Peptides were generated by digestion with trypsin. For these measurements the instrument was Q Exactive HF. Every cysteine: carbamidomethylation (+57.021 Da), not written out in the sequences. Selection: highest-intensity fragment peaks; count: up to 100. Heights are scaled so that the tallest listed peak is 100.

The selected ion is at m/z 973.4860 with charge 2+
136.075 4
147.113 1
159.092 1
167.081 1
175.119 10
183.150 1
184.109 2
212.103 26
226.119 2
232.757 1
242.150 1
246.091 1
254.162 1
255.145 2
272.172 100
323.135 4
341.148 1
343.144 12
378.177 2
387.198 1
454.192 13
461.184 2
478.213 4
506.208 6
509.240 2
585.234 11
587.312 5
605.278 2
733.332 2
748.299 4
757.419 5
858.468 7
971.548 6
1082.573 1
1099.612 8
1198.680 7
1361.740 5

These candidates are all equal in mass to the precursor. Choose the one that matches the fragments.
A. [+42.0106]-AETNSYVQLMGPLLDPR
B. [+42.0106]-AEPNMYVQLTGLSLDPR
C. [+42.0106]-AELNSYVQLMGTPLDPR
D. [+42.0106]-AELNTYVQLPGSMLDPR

Answer: B
Matched b and y ions stand at 3 for A, 13 for B, 3 for C and 3 for D.

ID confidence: confident
Fragment ions:
136.075 immonium Y
175.119 y1
184.109 internal PN-CO
212.103 internal PN
242.150 internal QL
246.091 internal NM
254.162 y2-H2O
255.145 y2-NH3
272.172 y2
323.135 internal EPN-H2O
341.148 internal EPN
343.144 internal PNM
387.198 y3
454.192 b4
506.208 internal PNMY
585.234 b5
587.312 y5
605.278 internal PNMYV
733.332 internal PNMYVQ
748.299 b6
757.419 y7
858.468 y8
971.548 y9
1099.612 y10
1198.680 y11
1361.740 y12